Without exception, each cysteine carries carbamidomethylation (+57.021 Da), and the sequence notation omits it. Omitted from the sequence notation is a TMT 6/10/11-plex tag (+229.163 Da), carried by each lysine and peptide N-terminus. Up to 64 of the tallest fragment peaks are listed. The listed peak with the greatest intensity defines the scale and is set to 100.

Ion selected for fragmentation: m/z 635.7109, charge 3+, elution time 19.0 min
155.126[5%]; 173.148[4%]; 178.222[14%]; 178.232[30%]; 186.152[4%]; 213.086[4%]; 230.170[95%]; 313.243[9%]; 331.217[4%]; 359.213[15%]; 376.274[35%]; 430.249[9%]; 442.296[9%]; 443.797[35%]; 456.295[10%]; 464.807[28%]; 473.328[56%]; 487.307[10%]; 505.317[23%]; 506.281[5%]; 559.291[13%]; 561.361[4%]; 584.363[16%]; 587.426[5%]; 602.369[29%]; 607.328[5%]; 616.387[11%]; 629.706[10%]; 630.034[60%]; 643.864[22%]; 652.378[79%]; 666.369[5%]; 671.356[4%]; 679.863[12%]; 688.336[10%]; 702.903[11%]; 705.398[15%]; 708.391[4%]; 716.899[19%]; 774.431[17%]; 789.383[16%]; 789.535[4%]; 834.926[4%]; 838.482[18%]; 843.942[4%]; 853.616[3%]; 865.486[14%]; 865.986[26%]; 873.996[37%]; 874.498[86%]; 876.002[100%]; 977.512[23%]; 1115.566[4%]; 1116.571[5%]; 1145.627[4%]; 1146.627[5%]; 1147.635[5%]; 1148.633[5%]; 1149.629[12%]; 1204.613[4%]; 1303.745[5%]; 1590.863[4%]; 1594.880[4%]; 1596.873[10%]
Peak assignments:
230.170  whole tag
652.378  b7++
630.034  precursor-NH3+++
473.328  y2
376.274  y1
602.369  y3
464.807  b4++
977.512  y6
643.864  b7-NH3++
716.899  b8++
584.363  y3-H2O
629.706  precursor-H2O+++
587.426  b1
1303.745  b7
708.391  b8-NH3++
Potential peptides:
1. KANRPYDEPK, very strong, 99%
Molecular formula: C77[13C]12H144N19[15N]3O23
Share of listed intensity explained: 42%
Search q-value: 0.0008
Protein match: Calretinin (Calb2, P47728)
Organism: Rattus norvegicus

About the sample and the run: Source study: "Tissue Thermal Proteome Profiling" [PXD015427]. The sample is from Rattus norvegicus. Protein cleavage by trypsin. Fragmentation was carried out by HCD, with Q Exactive as the instrument.